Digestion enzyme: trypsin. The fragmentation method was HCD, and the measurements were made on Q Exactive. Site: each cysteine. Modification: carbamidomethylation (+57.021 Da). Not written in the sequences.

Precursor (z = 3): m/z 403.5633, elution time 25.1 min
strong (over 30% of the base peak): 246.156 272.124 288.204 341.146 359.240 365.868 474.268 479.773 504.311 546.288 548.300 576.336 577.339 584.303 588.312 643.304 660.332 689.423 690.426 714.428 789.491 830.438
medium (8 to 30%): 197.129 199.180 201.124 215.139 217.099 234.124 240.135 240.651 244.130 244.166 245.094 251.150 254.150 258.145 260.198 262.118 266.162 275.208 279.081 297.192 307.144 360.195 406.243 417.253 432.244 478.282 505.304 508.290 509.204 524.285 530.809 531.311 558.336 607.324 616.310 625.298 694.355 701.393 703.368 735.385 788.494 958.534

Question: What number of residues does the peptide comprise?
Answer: Residue count: 10.

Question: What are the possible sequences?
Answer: IHKELNDLAR (prob. 0.99)

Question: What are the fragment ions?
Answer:
mz,ion
246.156,y2 +AR
359.240,y3 +L
474.268,y4 +D
588.312,y5 +N
701.393,y6 +L
830.438,y7 +E
958.534,y8 +K
479.773,y8(2+)
548.300,y9(2+) +H
365.868,y9(3+)
251.150,b2 +IH
508.290,b4 +KE